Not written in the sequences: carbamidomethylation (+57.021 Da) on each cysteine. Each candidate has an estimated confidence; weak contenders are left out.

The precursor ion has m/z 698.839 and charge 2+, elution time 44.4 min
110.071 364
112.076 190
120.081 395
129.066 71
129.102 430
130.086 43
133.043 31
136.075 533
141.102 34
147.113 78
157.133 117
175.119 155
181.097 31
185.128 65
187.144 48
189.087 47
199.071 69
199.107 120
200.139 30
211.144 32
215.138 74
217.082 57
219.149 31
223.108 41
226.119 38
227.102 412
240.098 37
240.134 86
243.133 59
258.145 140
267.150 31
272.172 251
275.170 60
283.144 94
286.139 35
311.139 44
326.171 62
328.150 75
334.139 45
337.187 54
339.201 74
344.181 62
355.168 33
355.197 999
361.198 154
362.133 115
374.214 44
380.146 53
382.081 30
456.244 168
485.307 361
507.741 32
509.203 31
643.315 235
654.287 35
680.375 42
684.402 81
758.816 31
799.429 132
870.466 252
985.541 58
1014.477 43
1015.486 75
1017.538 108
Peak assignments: 147.113: y1; 275.170: y2; 485.307: y4; 684.402: y6; 799.429: y7; 870.466: y8; 1017.538: y9; 217.082: b2; 380.146: b3; 129.102: y1-H2O; 130.086: y1-NH3; 258.145: y2-NH3; 199.071: b2-H2O; 362.133: b3-H2O; 509.203: b4-H2O; 189.087: a2; 334.139: internal-FAD; 339.201: internal-QPL; 120.081: imm F; 136.075: imm Y
Call: ESYFADAQPLQK
Confidence: 0.99
PTMs: none
Chemical formula: C63H93N15O21
Calculated mass: 1395.6670 Da
Matched intensity: 40%
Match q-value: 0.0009
Precursor neutral mass: 1395.663 Da
Residues the ladder does not order: E1-S2, A7-Q8, P9-L10

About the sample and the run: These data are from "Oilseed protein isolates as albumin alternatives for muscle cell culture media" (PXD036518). Conditions of this sample: organism: Glycine max; material: soybean protein isolate; extract: alkaline extraction, acid precipitation, soluble at pH 7.2, ultrafiltration 3 kDa. The enzyme used for digestion was trypsin. Mass spectrometer Orbitrap Exploris 480, fragmentation HCD.